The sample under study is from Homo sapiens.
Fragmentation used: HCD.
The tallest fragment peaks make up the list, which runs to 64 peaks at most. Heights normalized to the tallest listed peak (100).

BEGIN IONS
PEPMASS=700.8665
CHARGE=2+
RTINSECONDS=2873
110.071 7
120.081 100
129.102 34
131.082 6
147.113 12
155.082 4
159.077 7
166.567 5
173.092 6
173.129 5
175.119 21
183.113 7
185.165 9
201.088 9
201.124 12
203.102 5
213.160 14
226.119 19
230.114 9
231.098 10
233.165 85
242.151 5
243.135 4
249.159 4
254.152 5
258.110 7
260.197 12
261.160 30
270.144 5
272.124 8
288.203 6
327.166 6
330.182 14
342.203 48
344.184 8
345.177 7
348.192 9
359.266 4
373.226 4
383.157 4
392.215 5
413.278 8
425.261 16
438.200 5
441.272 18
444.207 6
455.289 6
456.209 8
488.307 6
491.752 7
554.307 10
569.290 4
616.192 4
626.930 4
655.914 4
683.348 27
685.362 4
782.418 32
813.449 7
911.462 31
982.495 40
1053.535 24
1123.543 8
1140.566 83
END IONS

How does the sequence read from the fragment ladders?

Precursor m/z 700.8665 at 2+ works out to 1399.718 Da neutral mass.

y series, read from the C-terminus, starting from water plus a proton (19.018):
y1 175.119: +156.101 = R
y2 288.203: +113.084 = L/I
y3 425.261: +137.058 = H
y4 554.307: +129.046 = E
y5 683.348: +129.041 = E
y6 782.418: +99.070 = V
y7 911.462: +129.044 = E
y8 982.495: +71.033 = A
y9 1053.535: +71.040 = A
y10 1140.566: +87.031 = S
Spacing between the final y ion and MH+: 260.16 = a mass that would fit F + L/I

b-ion series, N-terminus onward, starting at 1.007 (a proton):
b2 261.160: +260.153 = a mass that would fit F + L/I
b3 348.192: +87.032 = S

Result: <260.153>SAAEVEEHLR, incomplete where a mass is shown. Read L as L or I.

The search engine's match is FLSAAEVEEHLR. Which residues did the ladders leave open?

Gap 260.153 -> FL (260.152)
The peptide's calculated mass is 1399.710 Da.

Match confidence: firm
Fragment assignments: 175.12 (y1+) | 288.20 (y2+) | 425.26 (y3+) | 554.31 (y4+) | 683.35 (y5+) | 782.42 (y6+) | 911.46 (y7+) | 982.50 (y8+) | 491.75 (y8++) | 1053.54 (y9+) | 1140.57 (y10+) | 261.16 (b2+) | 348.19 (b3+) | 1123.54 (y10-NH3+) | 330.18 (b3-H2O+) | 233.17 (a2+) | 131.08 (SA-CO internal) | 159.08 (SA internal) | 173.09 (AE-CO internal) | 173.13 (LS-CO internal) | 183.11 (LS-H2O internal) | 201.09 (AE internal) | 201.12 (LS internal) | 230.11 (SAA internal) | 272.12 (AAE internal) | 110.07 (immonium H) | 120.08 (immonium F)